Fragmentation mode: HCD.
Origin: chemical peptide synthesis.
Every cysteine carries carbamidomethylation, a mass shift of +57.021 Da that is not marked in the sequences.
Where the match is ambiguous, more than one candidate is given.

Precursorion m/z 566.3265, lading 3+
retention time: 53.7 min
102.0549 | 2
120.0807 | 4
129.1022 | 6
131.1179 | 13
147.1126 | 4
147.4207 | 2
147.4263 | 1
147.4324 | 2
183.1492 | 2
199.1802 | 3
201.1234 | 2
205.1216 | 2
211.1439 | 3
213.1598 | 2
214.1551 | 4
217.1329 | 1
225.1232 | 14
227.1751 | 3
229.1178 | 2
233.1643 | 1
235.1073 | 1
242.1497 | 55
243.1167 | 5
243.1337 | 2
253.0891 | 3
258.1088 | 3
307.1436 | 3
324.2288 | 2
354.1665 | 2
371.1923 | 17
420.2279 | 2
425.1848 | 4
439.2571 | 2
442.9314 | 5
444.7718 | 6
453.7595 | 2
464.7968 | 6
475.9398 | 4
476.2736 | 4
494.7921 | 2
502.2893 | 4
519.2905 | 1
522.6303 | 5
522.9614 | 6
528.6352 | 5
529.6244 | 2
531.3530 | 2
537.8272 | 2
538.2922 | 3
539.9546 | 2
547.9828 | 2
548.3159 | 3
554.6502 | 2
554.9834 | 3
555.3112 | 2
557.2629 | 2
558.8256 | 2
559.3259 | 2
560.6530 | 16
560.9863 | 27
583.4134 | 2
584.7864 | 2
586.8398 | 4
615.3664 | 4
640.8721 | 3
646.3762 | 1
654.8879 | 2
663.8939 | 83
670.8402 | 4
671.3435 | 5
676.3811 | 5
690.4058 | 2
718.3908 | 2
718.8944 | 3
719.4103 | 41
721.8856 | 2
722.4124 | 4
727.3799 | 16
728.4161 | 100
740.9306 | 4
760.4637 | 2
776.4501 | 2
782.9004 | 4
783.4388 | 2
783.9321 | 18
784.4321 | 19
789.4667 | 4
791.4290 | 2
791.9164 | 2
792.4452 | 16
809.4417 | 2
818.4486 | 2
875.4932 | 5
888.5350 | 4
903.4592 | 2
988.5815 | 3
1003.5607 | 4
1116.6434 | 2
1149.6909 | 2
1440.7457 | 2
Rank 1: LQEPLLDVLQKLCK
Confidence: almost certain
Other candidates: none in contention
Modifications: only the fixed ones
Molecular formula: C76H133N19O22S
Error: -1.0 ppm
Share of listed intensity explained: 75%
Cleavages seen: 12 of 13
Residues the ladder does not order: Q10-K11
Peak identities: 147.1126 (y1), 307.1436 (y2), 420.2279 (y3), 676.3811 (y5), 789.4667 (y6), 888.5350 (y7), 444.7718 (y7 2+), 1003.5607 (y8), 502.2893 (y8 2+), 1116.6434 (y9), 558.8256 (y9 2+), 615.3664 (y10 2+), 663.8939 (y11 2+), 442.9314 (y11 3+), 728.4161 (y12 2+), 792.4452 (y13 2+), 528.6352 (y13 3+), 242.1497 (b2), 371.1923 (b3), 809.4417 (b7), 129.1022 (y1-H2O), 654.8879 (y11-H2O 2+), 719.4103 (y12-H2O 2+), 783.4388 (y13-H2O 2+), 783.9321 (y13-NH3 2+), 225.1232 (b2-NH3), 354.1665 (b3-NH3), 791.4290 (b7-H2O), 214.1551 (a2), 560.6530 (precursor-NH3 3+), 183.1492 (internal-PL-CO), 199.1802 (internal-LL-CO), 201.1234 (internal-LD-CO), 211.1439 (internal-PL), 213.1598 (internal-VL), 227.1751 (internal-LL), 229.1178 (internal-LD), 258.1088 (internal-QE), 324.2288 (internal-PLL), 439.2571 (internal-PLLD), 102.0549 (Imm-E), 559.3259 (y9 2+ 13C), 560.9863 (precursor-NH3 3+ 13C), 784.4321 (y13-NH3 2+ 13C)